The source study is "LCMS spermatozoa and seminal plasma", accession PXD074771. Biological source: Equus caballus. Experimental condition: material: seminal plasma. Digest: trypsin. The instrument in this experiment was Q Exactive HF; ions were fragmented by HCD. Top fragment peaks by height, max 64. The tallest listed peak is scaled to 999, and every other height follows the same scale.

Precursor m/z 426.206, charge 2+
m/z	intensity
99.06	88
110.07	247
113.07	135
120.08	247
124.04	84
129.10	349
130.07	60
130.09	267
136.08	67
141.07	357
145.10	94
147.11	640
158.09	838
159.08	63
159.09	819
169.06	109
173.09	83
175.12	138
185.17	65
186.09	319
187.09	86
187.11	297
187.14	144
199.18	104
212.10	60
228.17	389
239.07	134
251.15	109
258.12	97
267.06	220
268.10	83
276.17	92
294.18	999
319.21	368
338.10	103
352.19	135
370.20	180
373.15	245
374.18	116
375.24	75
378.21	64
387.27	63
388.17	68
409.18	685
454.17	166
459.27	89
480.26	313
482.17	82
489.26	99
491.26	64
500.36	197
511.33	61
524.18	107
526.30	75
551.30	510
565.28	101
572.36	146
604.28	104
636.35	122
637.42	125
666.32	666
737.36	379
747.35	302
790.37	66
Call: NADAWFK (confident)
Mods: none
Explained intensity: 50%
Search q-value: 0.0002
Measured neutral mass: 850.397 Da
Assignments:
99.06	88	none
110.07	247	none
113.07	135	none
120.08	247	immonium F
124.04	84	none
129.10	349	y1-H2O+
130.07	60	none
130.09	267	y1-NH3+
136.08	67	none
141.07	357	none
145.10	94	none
147.11	640	y1+
158.09	838	a2+
159.08	63	none
159.09	819	immonium W
169.06	109	b2-NH3+
173.09	83	none
175.12	138	none
185.17	65	none
186.09	319	b2+
187.09	86	none
187.11	297	none
187.14	144	none
199.18	104	none
212.10	60	none
228.17	389	none
239.07	134	none
251.15	109	none
258.12	97	AW internal
267.06	220	none
268.10	83	none
276.17	92	y2-H2O+
294.18	999	y2+
319.21	368	none
338.10	103	none
352.19	135	none
370.20	180	none
373.15	245	DAW internal
374.18	116	none
375.24	75	none
378.21	64	none
387.27	63	none
388.17	68	none
409.18	685	none
454.17	166	none
459.27	89	none
480.26	313	y3+
482.17	82	none
489.26	99	none
491.26	64	none
500.36	197	none
511.33	61	none
524.18	107	none
526.30	75	none
551.30	510	y4+
565.28	101	none
572.36	146	none
604.28	104	none
636.35	122	none
637.42	125	none
666.32	666	y5+
737.36	379	y6+
747.35	302	none
790.37	66	none